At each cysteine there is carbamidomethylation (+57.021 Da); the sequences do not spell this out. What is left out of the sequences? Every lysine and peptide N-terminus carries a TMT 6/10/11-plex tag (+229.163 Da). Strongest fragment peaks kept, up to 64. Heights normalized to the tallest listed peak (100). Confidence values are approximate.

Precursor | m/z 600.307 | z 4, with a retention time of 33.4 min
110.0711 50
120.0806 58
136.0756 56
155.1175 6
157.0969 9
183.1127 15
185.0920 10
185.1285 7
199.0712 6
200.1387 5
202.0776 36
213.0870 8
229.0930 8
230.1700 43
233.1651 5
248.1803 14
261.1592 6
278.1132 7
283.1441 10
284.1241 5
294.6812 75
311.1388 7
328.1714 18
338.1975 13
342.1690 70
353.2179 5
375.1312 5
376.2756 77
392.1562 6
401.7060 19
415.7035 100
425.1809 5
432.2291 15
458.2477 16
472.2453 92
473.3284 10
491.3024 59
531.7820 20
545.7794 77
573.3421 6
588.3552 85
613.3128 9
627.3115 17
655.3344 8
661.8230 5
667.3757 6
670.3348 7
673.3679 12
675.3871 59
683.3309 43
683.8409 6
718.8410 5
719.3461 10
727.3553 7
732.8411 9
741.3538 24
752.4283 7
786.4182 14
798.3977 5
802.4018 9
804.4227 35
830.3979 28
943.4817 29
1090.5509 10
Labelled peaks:
376.2756	y1 +K
491.3024	y2 +D
588.3552	y3 +P
294.6812	y3²⁺
675.3871	y4 +S
338.1975	y4²⁺
804.4227	y5 +E
432.2291	b2 +SD
683.3309	b4 +NH
342.1690	b4²⁺
830.3979	b5 +F
415.7035	b5²⁺
943.4817	b6 +I
472.2453	b6²⁺
1090.5509	b7 +F
545.7794	b7²⁺
627.3115	b8²⁺ +Y
741.3538	b10²⁺ +NN
786.4182	y5-H2O
732.8411	b10-NH3²⁺
655.3344	a4
802.4018	a5
157.0969	int SP-CO
185.0920	int SP
213.0870	int PD
229.0930	int NN
233.1651	int FI-CO
261.1592	int FI
278.1132	int YN
283.1441	int FY-CO
311.1388	int FY
392.1562	int YNN
425.1809	int FYN
110.0711	immonium H
120.0806	immonium F
136.0756	immonium Y
230.1700	tag ion
Peptide candidates: {"SDNHFIFYNNLESPDK": "99%"}
Modified residues: only the fixed ones
Matched intensity: 82%
Backbone bonds with an ion: 12 of 15
Measured neutral mass: 2397.199 Da
Specificity: one end was not made by the enzyme

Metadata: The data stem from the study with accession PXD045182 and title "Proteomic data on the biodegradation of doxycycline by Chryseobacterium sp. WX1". Origin (species): Chryseobacterium sp. P567. Sample conditions: strain: WX1; material: cells; time: 24 h; medium: doxycycline degradation medium. Peptides were generated by digestion with trypsin. Fragment spectra were generated by HCD and measured on Orbitrap Exploris 480.